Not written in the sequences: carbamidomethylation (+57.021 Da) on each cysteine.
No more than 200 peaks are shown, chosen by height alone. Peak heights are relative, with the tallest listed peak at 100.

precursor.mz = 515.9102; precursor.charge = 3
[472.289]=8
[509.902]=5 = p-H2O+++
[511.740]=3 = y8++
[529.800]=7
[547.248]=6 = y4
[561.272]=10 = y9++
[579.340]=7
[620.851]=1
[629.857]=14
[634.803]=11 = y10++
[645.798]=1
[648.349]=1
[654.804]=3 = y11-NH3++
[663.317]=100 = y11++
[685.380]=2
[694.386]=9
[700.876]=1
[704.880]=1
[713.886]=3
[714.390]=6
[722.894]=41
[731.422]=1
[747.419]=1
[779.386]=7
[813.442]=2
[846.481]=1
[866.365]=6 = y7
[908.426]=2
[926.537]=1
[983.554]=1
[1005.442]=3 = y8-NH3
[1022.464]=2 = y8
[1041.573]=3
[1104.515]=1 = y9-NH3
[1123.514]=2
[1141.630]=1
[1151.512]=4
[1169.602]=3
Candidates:
#1 GYGFVRFGDENER (confidence 0.99)
Formula: C68H96N20O22
Calculated mass: 1544.7008 Da
Mass error: +5.1 ppm
Explained intensity: 53%
Backbone bonds with an ion: 6 of 12
Stretches of unproven order: G1-Y2, F7-D9, E10-R13

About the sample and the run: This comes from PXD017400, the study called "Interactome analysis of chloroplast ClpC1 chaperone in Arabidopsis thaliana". Source organism: Arabidopsis thaliana. Sample details: material: rosette leaf, StrepTactin affinity eluate. Cleavage enzyme: trypsin. Spectrometer: Q Exactive.